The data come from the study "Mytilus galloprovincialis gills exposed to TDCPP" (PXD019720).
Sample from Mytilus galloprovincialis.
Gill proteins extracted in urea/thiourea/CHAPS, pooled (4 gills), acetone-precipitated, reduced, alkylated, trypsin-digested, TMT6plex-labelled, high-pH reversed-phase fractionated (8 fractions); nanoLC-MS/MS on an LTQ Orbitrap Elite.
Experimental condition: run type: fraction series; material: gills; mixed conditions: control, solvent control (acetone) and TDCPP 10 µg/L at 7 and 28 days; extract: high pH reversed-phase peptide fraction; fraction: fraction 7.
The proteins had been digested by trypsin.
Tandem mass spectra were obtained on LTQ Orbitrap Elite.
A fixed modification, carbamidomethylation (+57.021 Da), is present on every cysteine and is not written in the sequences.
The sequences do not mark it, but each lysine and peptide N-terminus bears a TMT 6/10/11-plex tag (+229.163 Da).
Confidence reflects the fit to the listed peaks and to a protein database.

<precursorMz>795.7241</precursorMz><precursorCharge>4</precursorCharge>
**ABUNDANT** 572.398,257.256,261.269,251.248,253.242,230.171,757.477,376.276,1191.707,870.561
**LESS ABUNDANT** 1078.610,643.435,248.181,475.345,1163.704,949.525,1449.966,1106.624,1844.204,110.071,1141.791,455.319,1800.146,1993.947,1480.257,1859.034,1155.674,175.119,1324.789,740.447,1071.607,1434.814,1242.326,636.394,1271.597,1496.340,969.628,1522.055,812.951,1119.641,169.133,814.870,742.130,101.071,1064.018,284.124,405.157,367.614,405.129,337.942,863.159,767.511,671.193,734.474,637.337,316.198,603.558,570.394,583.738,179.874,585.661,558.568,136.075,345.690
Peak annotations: {"376.276": "y1", "475.345": "y2", "572.398": "y3", "643.435": "y4", "757.477": "y5", "870.561": "y6", "969.628": "y7", "1078.610": "b6", "1191.707": "b7", "740.447": "y5-NH3", "1163.704": "a7", "284.124": "int PAD", "230.171": "tag ion"}
Top candidate: KTESSSIPKPNPADAVLNAPVK
Estimated probability: 90%
Molecular formula: C131[13C]16H247N31[15N]4O41 | Calculated monoisotopic mass: 3178.8737 Da | Explained intensity: 38% | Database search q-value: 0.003 | From protein: Suppressor of G2 allele of SKP1 (MGAL_10B030824, A0A8B6CGZ7) | Residues: 160-181